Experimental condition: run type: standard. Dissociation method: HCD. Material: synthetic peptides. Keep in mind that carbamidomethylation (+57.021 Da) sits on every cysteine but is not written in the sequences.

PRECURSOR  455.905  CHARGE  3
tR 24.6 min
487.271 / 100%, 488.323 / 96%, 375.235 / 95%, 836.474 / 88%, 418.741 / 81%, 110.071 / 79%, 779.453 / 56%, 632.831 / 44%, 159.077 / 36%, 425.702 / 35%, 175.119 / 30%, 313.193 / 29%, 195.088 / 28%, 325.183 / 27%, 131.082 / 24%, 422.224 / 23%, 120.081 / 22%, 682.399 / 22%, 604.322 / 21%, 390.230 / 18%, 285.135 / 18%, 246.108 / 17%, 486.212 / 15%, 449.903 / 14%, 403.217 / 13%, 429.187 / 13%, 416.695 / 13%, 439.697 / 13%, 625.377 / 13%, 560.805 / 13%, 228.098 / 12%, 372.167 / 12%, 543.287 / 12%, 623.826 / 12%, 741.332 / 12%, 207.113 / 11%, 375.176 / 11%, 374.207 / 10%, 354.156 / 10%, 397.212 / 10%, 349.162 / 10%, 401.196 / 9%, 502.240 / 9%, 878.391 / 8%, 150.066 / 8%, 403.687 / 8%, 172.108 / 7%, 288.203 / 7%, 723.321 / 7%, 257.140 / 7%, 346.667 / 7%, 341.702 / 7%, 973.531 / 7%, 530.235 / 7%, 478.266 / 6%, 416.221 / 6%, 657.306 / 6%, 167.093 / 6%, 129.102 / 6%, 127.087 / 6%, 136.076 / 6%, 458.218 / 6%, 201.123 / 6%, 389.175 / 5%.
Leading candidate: TGSFHGPGHISLR 0.99
Mods: none; Neutral mass: 1364.693 Da
Annotation:
  175.119 y1
  288.203 y2
  375.235 y3
  488.323 y4
  625.377 y5
  313.193 y5 2+
  682.399 y6
  341.702 y6 2+
  779.453 y7
  390.230 y7 2+
  836.474 y8
  418.741 y8 2+
  973.531 y9
  487.271 y9 2+
  560.805 y10 2+
  374.207 y10 3+
  604.322 y11 2+
  403.217 y11 3+
  632.831 y12 2+
  422.224 y12 3+
  159.077 b2
  246.108 b3
  530.235 b5
  741.332 b8
  878.391 b9
  439.697 b9 2+
  478.266 y9-H2O 2+
  623.826 y12-H2O 2+
  228.098 b3-H2O
  723.321 b8-H2O
  131.082 a2
  502.240 a5
  449.903 precursor-H2O 3+
  167.093 internal-HG-CO
  195.088 internal-HG
  201.123 internal-IS
  257.140 internal-FH-CO
  285.135 internal-FH
  349.162 internal-HGPG
  354.156 internal-SFH-H2O
  372.167 internal-SFH
  429.187 internal-GSFH
  110.071 Imm-H
  120.081 Imm-F